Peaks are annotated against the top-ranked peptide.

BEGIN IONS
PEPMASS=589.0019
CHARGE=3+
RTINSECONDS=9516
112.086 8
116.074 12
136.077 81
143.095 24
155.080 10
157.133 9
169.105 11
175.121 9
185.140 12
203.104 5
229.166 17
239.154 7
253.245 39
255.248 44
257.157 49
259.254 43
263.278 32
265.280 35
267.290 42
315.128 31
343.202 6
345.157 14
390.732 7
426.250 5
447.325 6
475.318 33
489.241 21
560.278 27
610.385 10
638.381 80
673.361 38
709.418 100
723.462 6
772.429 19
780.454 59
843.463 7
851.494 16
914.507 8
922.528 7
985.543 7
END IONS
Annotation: b4+ = 709.418; imm. Y = 136.077; b3+ = 638.381; b5+ = 780.454; y7+ = 673.361; b2+ = 475.318; internal-GAEG = 315.128; y6+ = 560.278; y5+ = 489.241; y8+ = 772.429; b6+ = 851.494; a3+ = 610.385; y1+ = 175.121; imm. R-NH3 = 112.086; y10+ = 914.507; b7+ = 922.528; y11+ = 985.543; y9+ = 843.463; a2+ = 447.325
Peptide candidates:
1) [TMTpro]-GLYAAAAAVLAGAEGR (prob. 99%)
Mods: a TMTpro tag on the N-terminus | Molecular formula: C72[13C]7H130N20[15N]2O23 | Monoisotopic mass: 1763.9855 Da | Precursor mass error: -0.9 ppm | Explained intensity: 57% | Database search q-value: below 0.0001 | Organism: Cricetulus griseus | Precursor neutral mass: 1763.984 Da | Order taken from the database: G1-L2, G12-G15

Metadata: The sample was prepared from Cricetulus griseus. Experimental condition: run type: fraction series; strain: CHO-K1 GS; material: cells; extract: tryptic peptides, high pH reversed-phase fraction; fraction: fraction 4. Protein digestion was performed with trypsin. MS used: timsTOF Pro.